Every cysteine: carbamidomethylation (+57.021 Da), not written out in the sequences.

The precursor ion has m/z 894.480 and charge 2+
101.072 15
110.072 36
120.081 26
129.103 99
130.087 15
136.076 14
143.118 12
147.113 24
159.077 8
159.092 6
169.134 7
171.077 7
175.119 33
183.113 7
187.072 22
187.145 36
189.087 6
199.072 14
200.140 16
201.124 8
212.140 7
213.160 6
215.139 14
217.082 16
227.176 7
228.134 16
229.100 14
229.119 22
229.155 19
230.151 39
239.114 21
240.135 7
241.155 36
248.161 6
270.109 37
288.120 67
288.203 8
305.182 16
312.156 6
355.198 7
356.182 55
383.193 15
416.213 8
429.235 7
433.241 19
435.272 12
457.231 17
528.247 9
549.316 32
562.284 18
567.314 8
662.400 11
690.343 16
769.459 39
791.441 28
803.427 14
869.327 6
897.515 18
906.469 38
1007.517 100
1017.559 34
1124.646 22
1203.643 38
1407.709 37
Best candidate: [Formyl]-VLDTKWTLLQEQGTK, highly likely, 90%
Modifications: formylation on the N-terminus | Monoisotopic mass: 1786.9465 Da | Bonds covered: 12 of 14 | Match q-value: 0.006 | Observed mass: 1786.945 Da
Assignments: 147.113 (y1) | 248.161 (y2) | 305.182 (y3) | 433.241 (y4) | 562.284 (y5) | 690.343 (y6) | 803.427 (y7) | 1017.559 (y9) | 1203.643 (y10) | 241.155 (b2) | 356.182 (b3) | 457.231 (b4) | 129.103 (y1-H2O) | 130.087 (y1-NH3) | 230.151 (y2-H2O) | 416.213 (y4-NH3) | 567.314 (b5-H2O) | 213.160 (a2) | 429.235 (a4) | 101.072 (Imm-Q) | 159.092 (Imm-W)

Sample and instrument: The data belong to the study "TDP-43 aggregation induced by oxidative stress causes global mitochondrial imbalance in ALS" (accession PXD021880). This sample is of Mus musculus origin. The proteins underwent trypsin digestion. Instrument of acquisition: Q Exactive HF. Peaks come from MaxQuant's processed lists, in which most multiply charged fragments are given as 1+.